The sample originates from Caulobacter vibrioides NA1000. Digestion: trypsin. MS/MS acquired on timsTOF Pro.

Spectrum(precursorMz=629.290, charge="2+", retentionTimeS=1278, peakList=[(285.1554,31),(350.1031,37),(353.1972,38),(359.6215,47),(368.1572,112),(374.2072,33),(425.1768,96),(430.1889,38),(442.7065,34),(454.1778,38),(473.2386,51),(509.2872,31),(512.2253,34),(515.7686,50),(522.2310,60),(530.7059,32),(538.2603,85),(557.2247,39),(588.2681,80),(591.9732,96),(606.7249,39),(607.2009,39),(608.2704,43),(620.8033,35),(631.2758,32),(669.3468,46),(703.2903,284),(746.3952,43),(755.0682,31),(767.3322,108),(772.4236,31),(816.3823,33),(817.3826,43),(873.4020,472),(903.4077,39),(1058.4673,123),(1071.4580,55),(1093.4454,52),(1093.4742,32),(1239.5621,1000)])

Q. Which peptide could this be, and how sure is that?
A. QAGQGIDDYYK (0.99)

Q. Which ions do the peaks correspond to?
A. 473.2386: y3, 588.2681: y4, 703.2903: y5, 816.3823: y6, 873.4020: y7, 1058.4673: y9, 368.1572: b4-NH3, 425.1768: b5-NH3, 538.2603: b6-NH3, 767.3322: b8-H2O, 1093.4454: b10-H2O

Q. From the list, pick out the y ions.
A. y3, y4, y5, y6, y7 and y9.